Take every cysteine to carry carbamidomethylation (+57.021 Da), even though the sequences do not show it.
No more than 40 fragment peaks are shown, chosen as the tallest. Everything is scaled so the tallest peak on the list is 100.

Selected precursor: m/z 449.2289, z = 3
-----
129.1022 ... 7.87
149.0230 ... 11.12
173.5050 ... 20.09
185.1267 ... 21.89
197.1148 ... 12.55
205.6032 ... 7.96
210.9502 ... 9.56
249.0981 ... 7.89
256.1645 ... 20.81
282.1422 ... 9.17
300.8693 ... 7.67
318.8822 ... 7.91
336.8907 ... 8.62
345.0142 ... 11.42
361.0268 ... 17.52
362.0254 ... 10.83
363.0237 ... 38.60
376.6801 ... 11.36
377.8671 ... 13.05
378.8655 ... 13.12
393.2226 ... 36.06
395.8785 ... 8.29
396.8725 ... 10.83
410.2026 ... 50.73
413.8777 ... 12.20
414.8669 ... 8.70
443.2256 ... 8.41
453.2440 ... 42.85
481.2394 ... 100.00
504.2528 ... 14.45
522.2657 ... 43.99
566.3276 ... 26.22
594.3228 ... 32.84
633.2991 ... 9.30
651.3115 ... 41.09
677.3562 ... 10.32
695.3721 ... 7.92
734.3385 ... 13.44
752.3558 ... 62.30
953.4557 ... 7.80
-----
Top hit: R(+10.01)DQALTEEHAR(+10.01), 0.99
Precursor error: -0.0 ppm | From protein: Alpha-actinin-1 (ACTN1, P12814) | Protein's organism: Homo sapiens
Annotation:
y1: 185.13
y2: 256.16
y3: 393.22
y3^2: 197.11
y4: 522.27
y5: 651.31
y6: 752.36
y6^2: 376.68
b2: 282.14
b3: 410.20
b3^2: 205.60
b4: 481.24
b5: 594.32
b6: 695.37
b8: 953.46
y4-H2O: 504.25
y5-H2O: 633.30
y6-H2O: 734.34
b6-H2O: 677.36
a4: 453.24
a5: 566.33
prec-H2O^3: 443.23

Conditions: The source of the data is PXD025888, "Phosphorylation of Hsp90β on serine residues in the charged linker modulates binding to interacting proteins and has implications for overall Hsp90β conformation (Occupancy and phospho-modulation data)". Species sampled: Homo sapiens. The mass spectrometer used for acquisition was Orbitrap Fusion.